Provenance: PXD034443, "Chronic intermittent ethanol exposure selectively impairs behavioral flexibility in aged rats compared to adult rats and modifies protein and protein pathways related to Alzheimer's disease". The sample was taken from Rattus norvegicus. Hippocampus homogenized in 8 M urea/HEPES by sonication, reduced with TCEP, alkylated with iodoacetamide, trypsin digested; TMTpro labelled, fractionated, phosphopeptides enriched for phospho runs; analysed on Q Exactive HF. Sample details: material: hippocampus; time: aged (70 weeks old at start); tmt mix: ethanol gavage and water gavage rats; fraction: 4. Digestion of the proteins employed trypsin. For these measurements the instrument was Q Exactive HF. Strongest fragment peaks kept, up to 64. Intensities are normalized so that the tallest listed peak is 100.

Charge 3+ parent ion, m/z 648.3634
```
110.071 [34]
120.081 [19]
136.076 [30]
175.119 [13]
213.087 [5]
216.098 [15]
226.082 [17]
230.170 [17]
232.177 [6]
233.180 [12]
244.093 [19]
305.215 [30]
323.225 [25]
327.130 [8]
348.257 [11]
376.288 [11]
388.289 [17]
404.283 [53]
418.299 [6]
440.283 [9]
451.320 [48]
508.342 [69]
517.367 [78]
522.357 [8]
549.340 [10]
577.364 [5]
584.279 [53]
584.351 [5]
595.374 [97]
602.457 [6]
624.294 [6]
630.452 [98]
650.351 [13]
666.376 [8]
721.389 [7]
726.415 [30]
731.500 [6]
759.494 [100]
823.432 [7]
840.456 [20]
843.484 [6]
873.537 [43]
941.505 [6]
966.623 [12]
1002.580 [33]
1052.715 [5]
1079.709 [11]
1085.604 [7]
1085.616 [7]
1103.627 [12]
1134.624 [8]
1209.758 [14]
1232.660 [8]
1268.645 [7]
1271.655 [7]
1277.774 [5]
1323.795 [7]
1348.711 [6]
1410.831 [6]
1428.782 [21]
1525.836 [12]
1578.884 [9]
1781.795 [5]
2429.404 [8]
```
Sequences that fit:
#1 (+304.21)-VLLENETNMSGK(+304.21): 99%
PTMs: a TMTpro tag on the N-terminus and a TMTpro tag on K12 | Theoretical neutral mass: 1942.0691 Da | Source protein: Coiled-coil domain-containing protein 181 (Ccdc181, Q6AYN9)
Assigned peaks: TN internal at 216.10 | EN-H2O internal at 226.08 | EN internal at 244.09 | intact tag at 305.22 | a1 at 376.29 | b1 at 404.28 | y1 at 451.32 | y2 at 508.34 | b2 at 517.37 | y3-H2O at 577.36 | y3 at 595.37 | a3 at 602.46 | b3 at 630.45 | y4 at 726.42 | a4 at 731.50 | b4 at 759.49 | y5-NH3 at 823.43 | y5 at 840.46 | b5 at 873.54 | y6 at 941.51 | b6 at 1002.58 | b7-H2O at 1085.62 | b7 at 1103.63 | b9 at 1348.71